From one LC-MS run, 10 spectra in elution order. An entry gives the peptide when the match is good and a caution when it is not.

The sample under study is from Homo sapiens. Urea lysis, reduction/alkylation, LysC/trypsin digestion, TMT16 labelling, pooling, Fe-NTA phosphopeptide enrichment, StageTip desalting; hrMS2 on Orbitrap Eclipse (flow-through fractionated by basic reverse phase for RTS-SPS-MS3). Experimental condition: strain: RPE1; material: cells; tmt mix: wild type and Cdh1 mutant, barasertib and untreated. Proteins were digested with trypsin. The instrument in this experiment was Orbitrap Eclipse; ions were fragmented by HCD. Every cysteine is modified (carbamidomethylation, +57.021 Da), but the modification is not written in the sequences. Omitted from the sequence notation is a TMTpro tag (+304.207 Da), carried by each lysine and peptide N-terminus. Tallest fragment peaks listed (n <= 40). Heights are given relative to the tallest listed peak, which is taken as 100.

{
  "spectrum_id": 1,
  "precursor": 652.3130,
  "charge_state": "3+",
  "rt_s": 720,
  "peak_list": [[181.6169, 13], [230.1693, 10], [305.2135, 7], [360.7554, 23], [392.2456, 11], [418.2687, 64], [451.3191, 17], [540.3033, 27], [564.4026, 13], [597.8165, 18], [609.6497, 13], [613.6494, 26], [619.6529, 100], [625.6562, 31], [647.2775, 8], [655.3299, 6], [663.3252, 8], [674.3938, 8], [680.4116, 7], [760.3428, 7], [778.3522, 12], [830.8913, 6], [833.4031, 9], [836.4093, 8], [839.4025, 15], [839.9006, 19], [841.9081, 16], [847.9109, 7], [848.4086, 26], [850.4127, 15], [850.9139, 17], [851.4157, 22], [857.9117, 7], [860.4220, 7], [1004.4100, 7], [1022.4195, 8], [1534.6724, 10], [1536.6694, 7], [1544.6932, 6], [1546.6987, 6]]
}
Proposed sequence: SSS[+79.9663]DDEDDRLK (confidence 50%) or SS[+79.9663]SDDEDDRLK (confidence 45%)
Annotated peaks, assuming the first:
- 305.2135: tag ion
- 360.7554: y(3)²⁺
- 392.2456: b(1)
- 418.2687: y(4)²⁺
- 451.3191: y(1)
- 540.3033: y(6)²⁺
- 564.4026: y(2)
- 597.8165: y(7)²⁺
- 619.6529: precursor-H3PO4³⁺
- 647.2775: b(9)-H3PO4²⁺
- 655.3299: y(8)²⁺
- 663.3252: b(4)-H3PO4
- 778.3522: b(5)-H3PO4
- 1022.4195: b(7)-H3PO4

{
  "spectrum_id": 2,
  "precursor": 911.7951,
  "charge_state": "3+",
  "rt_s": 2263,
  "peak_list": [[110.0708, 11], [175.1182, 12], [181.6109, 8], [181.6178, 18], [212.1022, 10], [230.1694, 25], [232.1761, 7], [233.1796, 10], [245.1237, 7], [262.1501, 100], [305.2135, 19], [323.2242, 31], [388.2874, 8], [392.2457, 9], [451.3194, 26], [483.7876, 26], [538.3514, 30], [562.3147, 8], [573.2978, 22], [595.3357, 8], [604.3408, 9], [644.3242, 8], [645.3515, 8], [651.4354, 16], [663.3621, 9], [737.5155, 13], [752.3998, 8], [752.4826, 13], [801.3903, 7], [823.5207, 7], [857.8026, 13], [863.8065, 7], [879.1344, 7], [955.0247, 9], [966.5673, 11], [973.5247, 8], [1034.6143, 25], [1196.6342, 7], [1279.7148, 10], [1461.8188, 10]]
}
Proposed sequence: KCS[+79.9663]PGS[+79.9663]PTDPNATLSK via the M+1 peak (confidence 80%) or KCS[+79.9663]PGSPT[+79.9663]DPNATLSK via the M+1 peak (confidence 5%)
Annotated peaks, assuming the first:
- 305.2135: tag ion
- 451.3194: y(1)
- 483.7876: b(3)-H3PO4²⁺
- 538.3514: y(2)
- 644.3242: b(6)-H3PO4²⁺
- 651.4354: y(3)
- 737.5155: b(1)
- 752.4826: y(4)
- 823.5207: y(5)
- 966.5673: b(3)-H3PO4
- 1034.6143: y(7)

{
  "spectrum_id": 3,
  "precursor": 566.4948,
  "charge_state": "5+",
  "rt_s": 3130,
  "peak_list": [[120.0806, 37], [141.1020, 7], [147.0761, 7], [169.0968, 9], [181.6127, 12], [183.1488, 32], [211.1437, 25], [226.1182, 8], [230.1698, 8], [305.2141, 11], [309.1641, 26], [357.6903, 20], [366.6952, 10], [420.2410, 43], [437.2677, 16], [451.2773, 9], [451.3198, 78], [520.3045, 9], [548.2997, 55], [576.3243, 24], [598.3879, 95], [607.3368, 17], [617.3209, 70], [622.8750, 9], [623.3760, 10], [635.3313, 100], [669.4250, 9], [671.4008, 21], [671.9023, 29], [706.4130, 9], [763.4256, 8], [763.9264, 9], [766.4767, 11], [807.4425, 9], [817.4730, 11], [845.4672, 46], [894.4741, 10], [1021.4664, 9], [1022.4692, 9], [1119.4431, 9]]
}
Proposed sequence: DQSPLVSSSDS[+79.9663]PPRPQPAFK (confidence 80%) or DQSPLVS[+79.9663]SSDSPPRPQPAFK (confidence 5%) or DQSPLVSS[+79.9663]SDSPPRPQPAFK (confidence 5%)
Annotated peaks, assuming the first:
- 120.0806: F immonium
- 141.1020: PA-CO internal
- 169.0968: PA internal
- 183.1488: PL-CO internal
- 211.1437: PL internal
- 226.1182: PQ internal
- 305.2141: tag ion
- 420.2410: b(1)
- 451.3198: y(1)
- 520.3045: a(2)
- 548.2997: b(2)
- 576.3243: PPRPQ internal
- 598.3879: y(2)
- 607.3368: a(3)
- 617.3209: b(3)-H2O
- 622.8750: y(8)²⁺
- 623.3760: y(8)²⁺+i
- 635.3313: b(3)
- 669.4250: y(3)
- 671.4008: y(9)²⁺
- 671.9023: y(9)²⁺+i
- 763.4256: y(11)-H3PO4²⁺
- 763.9264: y(11)-H3PO4²⁺+i
- 766.4767: y(4)
- 817.4730: a(5)
- 845.4672: b(5)

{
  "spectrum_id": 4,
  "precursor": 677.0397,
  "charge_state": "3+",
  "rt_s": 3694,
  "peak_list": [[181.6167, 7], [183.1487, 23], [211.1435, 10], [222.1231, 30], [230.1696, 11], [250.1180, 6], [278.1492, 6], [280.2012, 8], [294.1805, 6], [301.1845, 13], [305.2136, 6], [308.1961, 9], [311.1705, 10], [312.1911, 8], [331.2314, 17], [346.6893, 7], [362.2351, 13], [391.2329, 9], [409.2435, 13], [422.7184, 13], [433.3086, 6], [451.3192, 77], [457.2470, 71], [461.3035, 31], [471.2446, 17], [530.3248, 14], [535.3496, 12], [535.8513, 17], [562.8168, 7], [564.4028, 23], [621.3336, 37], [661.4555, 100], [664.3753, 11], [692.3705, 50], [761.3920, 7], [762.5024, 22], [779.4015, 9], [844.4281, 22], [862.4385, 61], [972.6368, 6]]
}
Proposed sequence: GVCAST[+79.9663]PPLTPIK (confidence 98%)
Annotated peaks:
- 183.1487: PL-CO internal
- 211.1435: PL internal
- 294.1805: PLT-H2O internal
- 305.2136: tag ion
- 308.1961: PPL internal
- 312.1911: PLT internal
- 331.2314: y(3)²⁺
- 362.2351: b(1)
- 409.2435: PPLT internal
- 433.3086: a(2)
- 451.3192: y(1)
- 461.3035: b(2)
- 535.3496: y(7)²⁺
- 564.4028: y(2)
- 621.3336: b(3)
- 661.4555: y(3)
- 664.3753: a(4)
- 692.3705: b(4)
- 761.3920: b(5)-H2O
- 762.5024: y(4)
- 779.4015: b(5)
- 862.4385: b(6)-H3PO4
- 972.6368: y(6)

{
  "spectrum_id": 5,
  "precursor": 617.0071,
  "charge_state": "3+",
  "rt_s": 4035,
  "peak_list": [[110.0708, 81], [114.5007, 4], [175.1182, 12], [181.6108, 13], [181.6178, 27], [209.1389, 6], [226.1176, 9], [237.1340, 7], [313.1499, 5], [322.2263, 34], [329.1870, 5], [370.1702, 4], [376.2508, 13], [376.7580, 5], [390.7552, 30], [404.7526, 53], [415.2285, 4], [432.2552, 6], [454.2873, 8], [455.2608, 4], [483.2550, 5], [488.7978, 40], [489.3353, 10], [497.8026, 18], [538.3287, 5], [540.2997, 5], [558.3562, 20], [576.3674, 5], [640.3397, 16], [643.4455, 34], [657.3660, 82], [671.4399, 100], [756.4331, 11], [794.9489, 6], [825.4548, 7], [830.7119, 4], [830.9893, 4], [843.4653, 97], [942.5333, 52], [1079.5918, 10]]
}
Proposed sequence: ALS[+79.9663]IHVSVPQSGLR via the M+1 peak (confidence 99%)
Annotated peaks:
- 110.0708: H immonium
- 175.1182: y(1)
- 209.1389: HV-CO internal
- 226.1176: PQ internal
- 237.1340: HV internal
- 313.1499: PQS internal
- 329.1870: y(6)²⁺
- 370.1702: PQSG internal
- 376.2508: b(1)
- 404.7526: b(5)-H3PO4²⁺
- 415.2285: y(4)-NH3
- 432.2552: y(4)
- 454.2873: b(6)-H3PO4²⁺
- 483.2550: PQSGL internal
- 489.3353: b(2)
- 497.8026: b(7)-H3PO4²⁺
- 540.2997: y(10)²⁺
- 558.3562: b(3)-H3PO4
- 640.3397: y(6)-NH3
- 657.3660: y(6)
- 671.4399: b(4)-H3PO4
- 756.4331: y(7)
- 825.4548: y(8)-H2O
- 843.4653: y(8)
- 942.5333: y(9)
- 1079.5918: y(10)

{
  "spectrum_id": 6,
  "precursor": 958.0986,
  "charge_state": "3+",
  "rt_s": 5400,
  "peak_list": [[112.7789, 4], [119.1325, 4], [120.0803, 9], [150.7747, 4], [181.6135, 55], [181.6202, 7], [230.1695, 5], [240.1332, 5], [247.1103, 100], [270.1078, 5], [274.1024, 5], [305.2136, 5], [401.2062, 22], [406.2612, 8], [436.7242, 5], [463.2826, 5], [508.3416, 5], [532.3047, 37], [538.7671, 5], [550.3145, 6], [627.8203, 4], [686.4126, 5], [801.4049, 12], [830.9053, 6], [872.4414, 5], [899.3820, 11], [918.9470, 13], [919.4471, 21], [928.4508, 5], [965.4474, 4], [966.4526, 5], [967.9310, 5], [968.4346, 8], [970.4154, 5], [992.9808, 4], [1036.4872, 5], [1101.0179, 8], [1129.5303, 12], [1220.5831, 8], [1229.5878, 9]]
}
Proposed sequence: TGS[+79.9663]PGDAPERPPLCDFSEGLSAPM (confidence 90%)
Annotated peaks:
- 120.0803: F immonium
- 247.1103: y(2)
- 270.1078: PGD internal
- 274.1024: SEG internal
- 305.2136: tag ion
- 406.2612: b(1)
- 463.2826: b(2)
- 532.3047: b(3)-H3PO4
- 627.8203: b(10)-H3PO4²⁺
- 801.4049: b(6)-H3PO4
- 872.4414: b(7)-H3PO4
- 899.3820: b(6)
- 918.9470: b(15)-H3PO4²⁺
- 919.4471: b(15)-H3PO4²⁺+i
- 967.9310: b(15)²⁺
- 968.4346: b(15)²⁺+i
- 970.4154: b(7)

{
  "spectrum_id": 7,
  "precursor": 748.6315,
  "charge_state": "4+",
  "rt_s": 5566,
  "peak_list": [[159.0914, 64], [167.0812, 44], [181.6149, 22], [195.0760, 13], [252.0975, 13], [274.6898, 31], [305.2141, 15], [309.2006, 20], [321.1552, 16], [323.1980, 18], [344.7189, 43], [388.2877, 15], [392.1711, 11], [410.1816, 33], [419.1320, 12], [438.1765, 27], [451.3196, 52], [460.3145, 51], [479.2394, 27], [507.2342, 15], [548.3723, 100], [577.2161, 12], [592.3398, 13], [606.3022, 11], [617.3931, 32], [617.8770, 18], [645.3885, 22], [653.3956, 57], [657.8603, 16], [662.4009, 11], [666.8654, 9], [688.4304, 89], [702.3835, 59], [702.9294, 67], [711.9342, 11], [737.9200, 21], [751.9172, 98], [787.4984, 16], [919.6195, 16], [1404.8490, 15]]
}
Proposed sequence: LKS[+79.9663]PSMAVPS[+79.9663]PGWVAS[+79.9663]PK (confidence 98%)
Annotated peaks:
- 159.0914: W immonium
- 274.6898: y(2)²⁺
- 305.2141: tag ion
- 309.2006: y(3)-H3PO4²⁺
- 344.7189: y(4)-H3PO4²⁺
- 419.1320: PS[+79.9663]PG internal
- 451.3196: y(1)
- 460.3145: b(3)-H3PO4²⁺
- 548.3723: y(2)
- 592.3398: b(5)-H2O²⁺
- 617.3931: y(3)-H3PO4
- 617.8770: b(6)-H3PO4²⁺
- 653.3956: b(7)-H3PO4²⁺
- 657.8603: b(6)-H2O²⁺
- 666.8654: b(6)²⁺
- 688.4304: y(4)-H3PO4
- 702.3835: b(7)²⁺
- 702.9294: b(8)-H3PO4²⁺
- 751.9172: b(8)²⁺
- 787.4984: y(5)-H3PO4
- 919.6195: b(3)-H3PO4
- 1404.8490: b(8)-H3PO4

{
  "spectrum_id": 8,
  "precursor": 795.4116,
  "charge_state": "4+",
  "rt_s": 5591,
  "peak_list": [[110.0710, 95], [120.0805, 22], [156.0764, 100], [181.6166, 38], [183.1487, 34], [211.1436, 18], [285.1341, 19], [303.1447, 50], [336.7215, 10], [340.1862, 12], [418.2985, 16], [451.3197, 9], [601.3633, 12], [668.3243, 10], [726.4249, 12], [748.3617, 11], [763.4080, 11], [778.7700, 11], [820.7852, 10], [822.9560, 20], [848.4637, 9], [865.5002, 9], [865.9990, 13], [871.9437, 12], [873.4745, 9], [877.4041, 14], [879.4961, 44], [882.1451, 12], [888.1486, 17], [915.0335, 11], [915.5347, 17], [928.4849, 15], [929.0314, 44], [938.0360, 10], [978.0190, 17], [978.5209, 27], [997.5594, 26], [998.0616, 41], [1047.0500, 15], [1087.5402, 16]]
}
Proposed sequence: LNS[+79.9663]VQSSERPLFLVHPIEGSTTVFH (confidence 85%)
Annotated peaks:
- 110.0710: H immonium
- 120.0805: F immonium
- 156.0764: y(1)
- 183.1487: PL-CO internal
- 211.1436: PL internal
- 285.1341: y(2)-H2O
- 303.1447: y(2)
- 340.1862: PIE internal
- 418.2985: b(1)
- 601.3633: b(3)-H3PO4
- 748.3617: y(7)
- 822.9560: b(12)-H3PO4²⁺
- 871.9437: b(12)²⁺
- 877.4041: y(8)
- 879.4961: b(13)-H3PO4²⁺
- 928.4849: b(13)²⁺
- 929.0314: b(14)-H3PO4²⁺
- 978.0190: b(14)²⁺
- 978.5209: b(14)²⁺+i
- 997.5594: b(15)-H3PO4²⁺
- 998.0616: b(15)-H3PO4²⁺+i
- 1087.5402: y(10)

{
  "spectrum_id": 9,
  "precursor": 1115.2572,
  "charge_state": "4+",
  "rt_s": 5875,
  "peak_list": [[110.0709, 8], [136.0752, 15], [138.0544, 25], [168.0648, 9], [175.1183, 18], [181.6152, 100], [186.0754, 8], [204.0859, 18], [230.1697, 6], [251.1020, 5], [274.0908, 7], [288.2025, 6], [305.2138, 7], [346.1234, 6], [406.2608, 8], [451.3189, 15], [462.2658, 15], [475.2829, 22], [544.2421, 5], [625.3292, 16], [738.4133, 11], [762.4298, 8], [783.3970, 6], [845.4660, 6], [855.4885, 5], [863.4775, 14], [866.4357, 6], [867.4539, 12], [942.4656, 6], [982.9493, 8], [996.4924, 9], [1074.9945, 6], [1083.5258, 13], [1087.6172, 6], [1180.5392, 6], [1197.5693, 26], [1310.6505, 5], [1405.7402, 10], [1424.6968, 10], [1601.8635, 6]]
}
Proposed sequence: TS[+79.9663]PLTSPTNCSHGGLSPSMLDYDTENLNSEEIYSSLR via the M+1 peak (confidence 85%)
Annotated peaks:
- 110.0709: H immonium
- 136.0752: Y immonium
- 175.1183: y(1)
- 251.1020: YS internal
- 288.2025: y(2)
- 305.2138: tag ion
- 346.1234: DTE internal
- 406.2608: b(1)
- 462.2658: y(4)
- 475.2829: b(2)-H3PO4
- 544.2421: PSMLD internal
- 625.3292: y(5)
- 738.4133: y(6)
- 783.3970: b(4)
- 866.4357: b(5)-H2O
- 867.4539: y(7)
- 942.4656: b(16)-H3PO4²⁺
- 996.4924: y(8)
- 1083.5258: y(9)
- 1180.5392: y(10)-NH3
- 1197.5693: y(10)
- 1310.6505: y(11)
- 1424.6968: y(12)

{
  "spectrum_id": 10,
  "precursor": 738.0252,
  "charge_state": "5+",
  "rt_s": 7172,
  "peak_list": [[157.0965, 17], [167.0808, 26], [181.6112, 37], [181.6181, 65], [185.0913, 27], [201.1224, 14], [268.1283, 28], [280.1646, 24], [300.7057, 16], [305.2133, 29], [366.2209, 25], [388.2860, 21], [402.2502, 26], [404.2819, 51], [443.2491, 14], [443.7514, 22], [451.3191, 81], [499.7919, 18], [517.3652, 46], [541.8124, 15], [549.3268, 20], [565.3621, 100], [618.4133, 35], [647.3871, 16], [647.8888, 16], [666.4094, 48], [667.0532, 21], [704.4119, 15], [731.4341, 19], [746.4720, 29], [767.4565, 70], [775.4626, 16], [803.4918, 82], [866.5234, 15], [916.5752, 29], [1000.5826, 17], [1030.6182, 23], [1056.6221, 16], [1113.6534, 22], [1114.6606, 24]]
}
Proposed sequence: VLTQGINT[+79.9663]PPVLVHNQLVLTPSIVTTNK via the M+1 peak (confidence 40%) or VLTQGINTPPVLVHNQLVLT[+79.9663]PSIVTTNK via the M+1 peak (confidence 30%) or VLTQGINTPPVLVHNQLVLTPS[+79.9663]IVTTNK via the M+1 peak (confidence 20%)
Annotated peaks, assuming the first:
- 157.0965: PS-CO internal
- 167.0808: PS-H2O internal
- 185.0913: PS internal
- 201.1224: SI internal
- 305.2133: tag ion
- 404.2819: b(1)
- 451.3191: y(1)
- 517.3652: b(2)
- 565.3621: y(2)
- 618.4133: b(3)
- 666.4094: y(3)
- 746.4720: b(4)
- 767.4565: y(4)
- 803.4918: b(5)
- 866.5234: y(5)
- 916.5752: b(6)
- 1030.6182: b(7)
- 1113.6534: b(8)-H3PO4
- 1114.6606: b(8)-H3PO4+i